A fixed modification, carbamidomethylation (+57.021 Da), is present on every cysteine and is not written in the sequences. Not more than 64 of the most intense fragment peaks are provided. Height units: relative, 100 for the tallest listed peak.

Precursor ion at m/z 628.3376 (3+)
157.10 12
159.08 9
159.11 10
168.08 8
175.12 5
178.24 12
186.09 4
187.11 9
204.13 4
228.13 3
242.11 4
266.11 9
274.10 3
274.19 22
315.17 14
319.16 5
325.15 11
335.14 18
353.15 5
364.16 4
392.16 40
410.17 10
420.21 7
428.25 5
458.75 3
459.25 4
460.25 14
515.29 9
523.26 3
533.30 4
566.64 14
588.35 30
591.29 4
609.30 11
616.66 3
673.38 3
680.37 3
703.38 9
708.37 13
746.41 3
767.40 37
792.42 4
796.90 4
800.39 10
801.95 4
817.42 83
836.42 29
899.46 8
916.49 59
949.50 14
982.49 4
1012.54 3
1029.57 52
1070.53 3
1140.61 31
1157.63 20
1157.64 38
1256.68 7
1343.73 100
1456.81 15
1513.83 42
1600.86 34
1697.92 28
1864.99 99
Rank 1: QGPSGISVQLVNDKGEVR
Estimated confidence: 99%
Elemental formula: C79H135N25O28
Calculated mass: 1881.9908 Da
Precursor mass error: +0.1 ppm
Matched intensity: 69%
Taxon: Trichoplusia ni
Observed mass: 1881.991 Da
Residues whose order the peaks leave open: Q1-G2, S7-V8, G15-E16
Assignments: 175.12 = y1; 274.19 = y2; 460.25 = y4; 588.35 = y5; 703.38 = y6; 817.42 = y7; 916.49 = y8; 458.75 = y8²⁺; 1029.57 = y9; 515.29 = y9²⁺; 1157.63 = y10; 1343.73 = y12; 1456.81 = y13; 1513.83 = y14; 1600.86 = y15; 1697.92 = y16; 566.64 = y16³⁺; 186.09 = b2; 800.39 = y7-NH3; 899.46 = y8-NH3; 1012.54 = y9-NH3; 1140.61 = y10-NH3; 792.42 = y15-NH3²⁺; 168.08 = b2-H2O; 266.11 = b3-NH3; 353.15 = b4-NH3; 410.17 = b5-NH3; 609.30 = b7-H2O; 708.37 = b8-H2O; 836.42 = b9-H2O; 949.50 = b10-H2O; 796.90 = b16-NH3²⁺; 159.11 = int(SV-CO); 187.11 = int(SV); 228.13 = int(VQ); 242.11 = int(GPS); 315.17 = int(SVQ); 428.25 = int(ISVQ)

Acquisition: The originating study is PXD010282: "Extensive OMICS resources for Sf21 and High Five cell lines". The study's record names Spodoptera frugiperda and Trichoplusia ni. Sample details: strain: High Five; material: cells; extract: tryptic peptides, high pH reversed-phase prefractionated; method: MaxQuant Andromeda peak list, HCD FTMS. Proteolytic enzyme: trypsin. Fragments with a clear isotope pattern were recalculated as singly charged ions.